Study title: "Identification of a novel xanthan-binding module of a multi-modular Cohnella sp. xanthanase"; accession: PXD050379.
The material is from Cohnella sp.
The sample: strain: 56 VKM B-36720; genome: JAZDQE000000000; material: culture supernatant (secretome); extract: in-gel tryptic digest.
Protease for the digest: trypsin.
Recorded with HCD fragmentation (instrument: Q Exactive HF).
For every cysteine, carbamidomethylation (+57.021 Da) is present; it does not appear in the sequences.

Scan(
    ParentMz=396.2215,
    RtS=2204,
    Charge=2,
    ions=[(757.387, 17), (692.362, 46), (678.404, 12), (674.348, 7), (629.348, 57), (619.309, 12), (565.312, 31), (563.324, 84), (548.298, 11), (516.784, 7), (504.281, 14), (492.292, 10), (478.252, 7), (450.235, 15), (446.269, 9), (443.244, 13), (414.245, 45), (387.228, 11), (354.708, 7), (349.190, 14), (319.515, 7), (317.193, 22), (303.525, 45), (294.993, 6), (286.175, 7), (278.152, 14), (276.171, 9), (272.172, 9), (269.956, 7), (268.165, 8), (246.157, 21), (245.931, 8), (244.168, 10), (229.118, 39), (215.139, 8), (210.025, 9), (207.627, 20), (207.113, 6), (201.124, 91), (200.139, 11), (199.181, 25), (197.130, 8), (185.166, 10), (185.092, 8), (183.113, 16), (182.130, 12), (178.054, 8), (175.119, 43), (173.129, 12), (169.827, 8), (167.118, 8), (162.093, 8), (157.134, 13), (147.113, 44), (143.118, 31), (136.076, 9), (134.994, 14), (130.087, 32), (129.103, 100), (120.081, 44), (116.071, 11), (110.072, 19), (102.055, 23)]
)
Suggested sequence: VELTAMK, confident
Elemental formula: C34H62N8O11S; Calculated mass: 790.4259 Da; Backbone bonds with an ion: 6 of 6; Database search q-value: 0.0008; Residues whose order the peaks leave open: none
Interpreted peaks:
- 147.113: y1
- 278.152: y2
- 349.190: y3
- 450.235: y4
- 563.324: y5
- 692.362: y6
- 229.118: b2
- 443.244: b4
- 129.103: y1-H2O
- 130.087: y1-NH3
- 674.348: y6-H2O
- 201.124: a2
- 268.165: internal-LTA-H2O
- 286.175: internal-LTA
- 102.055: Imm-E